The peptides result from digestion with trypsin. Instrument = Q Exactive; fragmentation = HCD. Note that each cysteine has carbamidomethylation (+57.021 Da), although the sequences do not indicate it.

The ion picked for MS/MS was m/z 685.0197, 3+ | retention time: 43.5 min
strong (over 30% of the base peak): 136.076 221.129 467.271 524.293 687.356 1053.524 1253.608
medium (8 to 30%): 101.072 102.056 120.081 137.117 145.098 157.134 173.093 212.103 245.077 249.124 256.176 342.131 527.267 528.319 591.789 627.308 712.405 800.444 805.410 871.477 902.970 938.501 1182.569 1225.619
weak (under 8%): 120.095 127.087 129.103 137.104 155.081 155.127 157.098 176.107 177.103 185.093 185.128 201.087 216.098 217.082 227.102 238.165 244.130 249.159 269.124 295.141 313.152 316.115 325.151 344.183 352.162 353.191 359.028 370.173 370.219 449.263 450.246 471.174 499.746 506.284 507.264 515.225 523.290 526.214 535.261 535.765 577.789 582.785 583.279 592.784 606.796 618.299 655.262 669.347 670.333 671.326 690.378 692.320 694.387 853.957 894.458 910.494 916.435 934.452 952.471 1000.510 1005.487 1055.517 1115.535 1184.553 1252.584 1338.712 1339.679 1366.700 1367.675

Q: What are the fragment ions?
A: immonium E 102.06; immonium F 120.08; internal GP-CO 127.09; immonium Y 136.08; y1-H2O 137.12; internal GP 155.08; y1 155.13; internal PS-CO 157.10; internal AI-CO 157.13; internal EA-CO 173.09; internal PS 185.09; internal AI 185.13; internal EA 201.09; internal PN 212.10; internal NT 216.10; internal ED-CO 217.08; a2 221.13; internal PE 227.10; y2-H2O 238.17; internal ED 245.08; b2 249.12; y2 256.18; internal GPN 269.12; internal PNT-H2O 295.14; internal PNT 313.15; internal DEA 316.12; internal PED 342.13; y6^2 344.18; y3-NH3 353.19; internal GPNT 370.17; y3 370.22; y4-H2O 449.26; y4-NH3 450.25; y4 467.27; internal PEDE 471.17; y5-H2O 506.28; y5-NH3 507.26; y5 524.29; internal PSPED 526.21; b9^2 527.27; b4 528.32; b10-H2O^2 582.79; b10-NH3^2 583.28; b10^2 591.79; b11-H2O^2 618.30; b11^2 627.31; internal PSPEDE 655.26; y6-H2O 669.35; y6-NH3 670.33; y12^2 671.33; y6 687.36; b6-H2O 694.39; b6 712.41; y7 800.44; y8 871.48; y16-NH3^2 894.46; y16^2 902.97; b8 938.50; b9 1053.52; b10 1182.57; a11 1225.62; b11 1253.61; b12 1366.70

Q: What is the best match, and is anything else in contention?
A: TFLR[Label:13C(6)15N(4)]PSPEDEAIYGPNTK[Label:13C(6)15N(2)]
P(correct): 0.99

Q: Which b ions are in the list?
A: b2, b4, b6, b8, b9, b10, b11 and b12.